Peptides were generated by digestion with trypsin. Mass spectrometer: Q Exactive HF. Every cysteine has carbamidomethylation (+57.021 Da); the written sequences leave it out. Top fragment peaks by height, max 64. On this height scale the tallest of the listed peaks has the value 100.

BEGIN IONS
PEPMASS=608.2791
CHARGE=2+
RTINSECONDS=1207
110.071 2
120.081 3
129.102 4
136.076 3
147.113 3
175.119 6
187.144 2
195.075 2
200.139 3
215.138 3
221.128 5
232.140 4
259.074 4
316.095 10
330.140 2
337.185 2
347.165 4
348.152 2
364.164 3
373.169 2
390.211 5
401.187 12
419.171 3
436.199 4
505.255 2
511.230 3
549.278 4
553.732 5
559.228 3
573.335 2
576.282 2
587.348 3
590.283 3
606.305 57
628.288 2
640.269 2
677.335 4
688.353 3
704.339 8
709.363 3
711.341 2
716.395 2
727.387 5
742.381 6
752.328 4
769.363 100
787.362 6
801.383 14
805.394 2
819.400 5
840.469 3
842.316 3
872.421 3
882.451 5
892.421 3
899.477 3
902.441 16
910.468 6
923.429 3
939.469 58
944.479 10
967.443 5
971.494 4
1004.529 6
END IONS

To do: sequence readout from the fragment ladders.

The precursor, m/z 608.2791 with charge state 2+, has neutral mass 1214.544 Da.

y series, reading in from the C-terminus, initial value water plus a proton (19.018):
y1 175.119: +156.101 = R
y3 436.199: +261.080 = possibly C(+57.02) + T, or M(+15.99) + N
y4 549.278: +113.079 = L/I
y5 606.305: +57.027 = G
y6 769.363: +163.058 = Y
y7 882.451: +113.088 = L/I
y8 939.469: +57.018 = G
MH+ minus the last y ion: 276.08 = possibly E + M(+15.99)

Partial sequence: <276.08>GLYGL<261.080>R. Each L may be isoleucine.

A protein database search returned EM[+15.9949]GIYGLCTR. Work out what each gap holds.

Gap 276.08 -> EM[+15.9949] (276.078)
Gap 261.080 -> C[+57.0215]T (261.078)
The whole peptide comes to 1214.542 Da, against 1214.544 measured.

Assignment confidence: 0.99
What each peak is: 175.119: y1; 436.199: y3; 549.278: y4; 606.305: y5; 769.363: y6; 882.451: y7; 939.469: y8; 419.171: y3-NH3; 752.328: y6-NH3; 259.074: b2-H2O; 316.095: b3-H2O; 576.282: precursor-CH4SO 2+; 136.076: imm(Y)
Looks chimeric with: TLVTPPYPGDR, 2+, precursor 608.32. Ions: 215.138: b2; 347.165: y3; 704.339: y6; 801.383: y7; 902.441: y8